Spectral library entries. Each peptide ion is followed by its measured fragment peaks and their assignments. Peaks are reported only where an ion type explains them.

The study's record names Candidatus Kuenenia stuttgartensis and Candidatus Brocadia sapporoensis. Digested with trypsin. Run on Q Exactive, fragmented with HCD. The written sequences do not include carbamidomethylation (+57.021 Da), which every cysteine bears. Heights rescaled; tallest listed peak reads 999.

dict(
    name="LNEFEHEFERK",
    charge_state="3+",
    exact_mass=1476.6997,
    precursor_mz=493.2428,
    peakList=[(102.056, 213, "Imm-E"), (110.072, 388, "Imm-H"), (120.082, 327, "Imm-F"), (129.103, 999, "y1-H2O"), (130.087, 134, "y1-NH3"), (147.113, 152, "y1"), (211.108, 85, "b2-NH3"), (228.135, 137, "b2"), (303.215, 72, "y2"), (423.220, 145, "y6^2"), (561.276, 67, "y8^2"), (579.329, 136, "y4"), (616.794, 74, "y9-H2O^2"), (674.304, 77, "y10-NH3^2"), (708.371, 189, "y5"), (845.430, 152, "y6"), (974.470, 83, "y7")]
)
ID confidence: very strong

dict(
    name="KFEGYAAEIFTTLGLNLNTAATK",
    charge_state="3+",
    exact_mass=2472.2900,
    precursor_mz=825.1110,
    peakList=[(171.114, 227, "internal-LG"), (187.145, 342, "internal-TL-CO"), (197.130, 213, "internal-TL-H2O"), (215.140, 315, "internal-TL"), (216.098, 198, "internal-NT"), (228.135, 577, "internal-LN"), (248.162, 223, "y2"), (319.199, 222, "y3"), (390.237, 185, "y4"), (491.288, 245, "y5"), (605.328, 325, "y6"), (696.344, 164, "b6"), (718.415, 292, "y7"), (767.379, 239, "b7"), (832.459, 478, "y8"), (896.418, 783, "b8"), (945.542, 241, "y9"), (1002.565, 999, "y10"), (1009.503, 865, "b9"), (1156.576, 198, "b10")]
)
ID confidence: very strong

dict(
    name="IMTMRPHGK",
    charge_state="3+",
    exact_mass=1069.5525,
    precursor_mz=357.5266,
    peakList=[(84.082, 494, "Imm-K-NH3"), (86.097, 999, "Imm-L/I"), (104.054, 204, "Imm-M"), (110.072, 123, "Imm-H"), (129.103, 508, "y1-H2O"), (130.087, 135, "y1-NH3"), (147.113, 196, "y1"), (186.124, 90, "y2-H2O"), (204.135, 290, "y2"), (217.138, 111, "a2"), (413.722, 90, "y7^2"), (725.392, 64, "y6"), (826.436, 57, "y7")]
)
ID confidence: very strong